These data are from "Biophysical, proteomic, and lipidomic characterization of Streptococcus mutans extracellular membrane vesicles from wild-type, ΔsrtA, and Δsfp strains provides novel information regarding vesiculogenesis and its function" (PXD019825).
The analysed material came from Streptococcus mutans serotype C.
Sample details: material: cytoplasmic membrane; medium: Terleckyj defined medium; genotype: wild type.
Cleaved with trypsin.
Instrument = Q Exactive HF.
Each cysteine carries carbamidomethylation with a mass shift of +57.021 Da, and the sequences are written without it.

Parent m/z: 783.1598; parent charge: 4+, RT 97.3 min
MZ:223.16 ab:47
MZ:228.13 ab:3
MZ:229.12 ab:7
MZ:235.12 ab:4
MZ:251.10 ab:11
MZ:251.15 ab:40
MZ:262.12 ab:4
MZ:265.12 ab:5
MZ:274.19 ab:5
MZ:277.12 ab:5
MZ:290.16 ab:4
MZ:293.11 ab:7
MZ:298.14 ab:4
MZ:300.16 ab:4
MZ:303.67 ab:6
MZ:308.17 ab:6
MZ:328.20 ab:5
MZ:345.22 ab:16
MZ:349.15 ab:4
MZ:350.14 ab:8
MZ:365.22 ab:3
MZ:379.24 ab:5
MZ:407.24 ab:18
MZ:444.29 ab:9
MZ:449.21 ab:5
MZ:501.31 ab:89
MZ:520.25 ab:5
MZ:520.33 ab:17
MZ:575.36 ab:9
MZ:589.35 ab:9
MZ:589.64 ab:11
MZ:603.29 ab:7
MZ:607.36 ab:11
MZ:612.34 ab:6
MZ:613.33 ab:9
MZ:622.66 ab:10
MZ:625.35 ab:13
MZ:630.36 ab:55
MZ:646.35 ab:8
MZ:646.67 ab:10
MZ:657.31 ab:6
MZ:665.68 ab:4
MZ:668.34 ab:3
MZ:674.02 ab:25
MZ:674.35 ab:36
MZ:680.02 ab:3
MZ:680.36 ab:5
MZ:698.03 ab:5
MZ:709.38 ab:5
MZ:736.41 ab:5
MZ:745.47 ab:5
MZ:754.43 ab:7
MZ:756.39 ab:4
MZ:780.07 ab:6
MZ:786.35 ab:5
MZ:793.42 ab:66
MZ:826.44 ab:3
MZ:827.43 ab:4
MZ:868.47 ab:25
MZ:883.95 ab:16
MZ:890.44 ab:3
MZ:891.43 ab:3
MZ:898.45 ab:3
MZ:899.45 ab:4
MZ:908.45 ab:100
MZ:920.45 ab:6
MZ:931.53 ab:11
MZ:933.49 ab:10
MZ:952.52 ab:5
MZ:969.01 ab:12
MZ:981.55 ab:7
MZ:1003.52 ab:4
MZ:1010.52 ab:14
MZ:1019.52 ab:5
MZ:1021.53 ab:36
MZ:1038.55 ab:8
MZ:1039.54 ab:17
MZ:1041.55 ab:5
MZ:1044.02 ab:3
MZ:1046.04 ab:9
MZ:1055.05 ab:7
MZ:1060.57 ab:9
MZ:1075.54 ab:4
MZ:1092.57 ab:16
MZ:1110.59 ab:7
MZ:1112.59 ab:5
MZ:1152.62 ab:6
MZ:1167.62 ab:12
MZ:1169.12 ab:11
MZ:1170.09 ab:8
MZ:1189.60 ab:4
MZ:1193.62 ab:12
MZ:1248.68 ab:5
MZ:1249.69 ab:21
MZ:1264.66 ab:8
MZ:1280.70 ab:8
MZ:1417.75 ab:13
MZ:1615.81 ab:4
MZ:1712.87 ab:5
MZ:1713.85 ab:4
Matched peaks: 908.45: y8, 501.31: y5, 793.42: y7, 630.36: y6, 223.16: a2, 251.15: b2, 1021.53: y9, 674.35: y19+++ 13C, 868.47: b8, 674.02: y19+++, 407.24: b4, 520.33: b5, 883.95: b16++, 345.22: y3, 1092.57: y10, 1010.52: y19++, 1417.75: b13, 1167.62: b11, 969.01: b18++, 1193.62: y11, 607.36: b6, 589.64: b16+++, 933.49: b17++, 622.66: b17+++, 613.33: y6-NH3, 589.35: b6-H2O, 1046.04: b20-H2O++, 444.29: y4, 1280.70: b12, 350.14: internal PHD, 1264.66: y12, 754.43: b7, 1110.59: b10, 293.11: internal YE, 229.12: internal LD, 981.55: b9, 1055.05: b20++, 308.17: b3, 612.34: y6-H2O, 274.19: y2, 1019.52: b19++, 265.12: internal YE-CO, 736.41: b7-H2O, 449.21: internal PHDV, 709.38: b13++, 1712.87: y16, 379.24: a4, 328.20: y3-NH3, 680.36: b19+++ 13C, 520.25: internal PHDVA, 300.16: internal LEG, 235.12: internal HP, 262.12: internal FN, 290.16: b3-H2O, 349.15: internal SFN, 1075.54: y10-NH3, 1615.81: y15, 1003.52: y9-H2O, 891.43: y8-NH3, 890.44: y8-H2O, 826.44: b15++, 228.13: internal NL, 680.02: b19+++
Proposed peptide: HIGVISFNLEGLHPHDVATALDYEGVAVR (confident)
PTMs: none | Calculated monoisotopic mass: 3128.6043 Da | Explained intensity: 78% | Protein match: Cysteine desulfurase (IGS65_006575, A0AAX1K0X7) | Taxon: Streptococcus mutans | Observed mass: 3128.610 Da | Residues the ladder does not order: H1-I2, V28-R29